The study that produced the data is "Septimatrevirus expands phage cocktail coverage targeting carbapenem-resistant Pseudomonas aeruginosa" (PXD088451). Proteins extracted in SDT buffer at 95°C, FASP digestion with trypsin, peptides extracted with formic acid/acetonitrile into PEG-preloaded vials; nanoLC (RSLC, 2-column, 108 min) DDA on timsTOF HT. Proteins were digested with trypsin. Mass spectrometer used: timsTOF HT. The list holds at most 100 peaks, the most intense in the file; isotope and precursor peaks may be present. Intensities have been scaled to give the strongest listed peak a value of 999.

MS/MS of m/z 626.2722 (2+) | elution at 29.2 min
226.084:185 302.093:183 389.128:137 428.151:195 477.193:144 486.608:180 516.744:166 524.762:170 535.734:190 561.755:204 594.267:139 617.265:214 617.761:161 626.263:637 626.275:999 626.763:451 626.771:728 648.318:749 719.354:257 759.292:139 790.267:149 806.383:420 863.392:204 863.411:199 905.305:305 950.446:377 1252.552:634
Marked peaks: 648.318 (y6); 719.354 (y7); 806.383 (y8); 863.411 (y9); 950.446 (y10); 561.755 (y12^2+); 302.093 (b3); 389.128 (b4); 790.267 (b9); 905.305 (b10); 617.265 (parent-H2O^2+); 626.263 (parent^2+); 617.761 (parent-H2O^2+ M+1); 626.763 (parent^2+ M+1); 626.771 (parent^2+ M+1)
Top candidate: Q[Deamidated]GDSGSAADDLSK [high]
Formula: C48H78N14O25
Precursor mass error: +2.9 ppm
Explained intensity: 61%
Bond coverage: 8 of 12